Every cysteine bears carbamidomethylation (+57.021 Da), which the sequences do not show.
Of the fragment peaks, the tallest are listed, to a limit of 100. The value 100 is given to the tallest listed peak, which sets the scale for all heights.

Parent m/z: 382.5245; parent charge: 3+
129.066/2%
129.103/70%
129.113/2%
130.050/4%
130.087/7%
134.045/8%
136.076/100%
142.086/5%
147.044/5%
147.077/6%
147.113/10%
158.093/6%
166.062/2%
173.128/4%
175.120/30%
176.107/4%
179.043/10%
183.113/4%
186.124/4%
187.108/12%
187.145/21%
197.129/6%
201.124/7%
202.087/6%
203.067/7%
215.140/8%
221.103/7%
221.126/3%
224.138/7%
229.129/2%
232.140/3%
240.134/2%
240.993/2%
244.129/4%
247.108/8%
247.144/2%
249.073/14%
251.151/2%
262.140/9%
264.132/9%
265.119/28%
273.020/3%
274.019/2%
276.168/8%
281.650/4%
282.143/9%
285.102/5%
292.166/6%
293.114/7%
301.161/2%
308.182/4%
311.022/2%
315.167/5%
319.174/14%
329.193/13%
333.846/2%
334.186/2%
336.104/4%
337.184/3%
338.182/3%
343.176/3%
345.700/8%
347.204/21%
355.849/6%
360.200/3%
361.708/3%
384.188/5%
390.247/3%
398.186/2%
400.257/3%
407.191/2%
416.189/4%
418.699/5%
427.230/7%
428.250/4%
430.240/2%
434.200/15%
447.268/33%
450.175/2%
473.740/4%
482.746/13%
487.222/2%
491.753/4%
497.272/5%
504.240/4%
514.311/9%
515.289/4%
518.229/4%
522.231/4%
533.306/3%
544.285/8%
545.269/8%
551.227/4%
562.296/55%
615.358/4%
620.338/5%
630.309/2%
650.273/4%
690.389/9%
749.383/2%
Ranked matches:
1. YEYKDGSRK (high, 99%)
PTMs: none
Chemical formula: C50H76N14O17
Theoretical neutral mass: 1144.5513 Da
Share of listed intensity explained: 48%
Cleavages seen: 7 of 8
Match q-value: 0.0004
Protein match: Proteasome inhibitor PI31 subunit (PSMF1, Q92530)
Protein's organism: Homo sapiens
Annotation: y1-H2O at 129.103, Imm-R at 129.113, y1-NH3 at 130.087, Imm-Y at 136.076, y1 at 147.113, y4 2+ at 224.138, a2 at 265.119, y5 2+ at 281.650, b2 at 293.114, internal GSR at 301.161, y6-NH3 2+ at 337.184, y6 2+ at 345.700, y3 at 390.247, internal YKD at 407.191, internal DGSR at 416.189, y7 2+ at 427.230, y4-NH3 at 430.240, y4 at 447.268, y8-H2O 2+ at 482.746, y8 2+ at 491.753, y5-H2O at 544.285, y5-NH3 at 545.269, y5 at 562.296, y6 at 690.389

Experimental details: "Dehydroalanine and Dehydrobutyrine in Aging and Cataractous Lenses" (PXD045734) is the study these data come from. Sample organism: Homo sapiens. Recorded for this sample: material: lens fiber cells; extract: urea-soluble fraction. Digestion was done with trypsin. Recorded with HCD fragmentation (instrument: Q Exactive).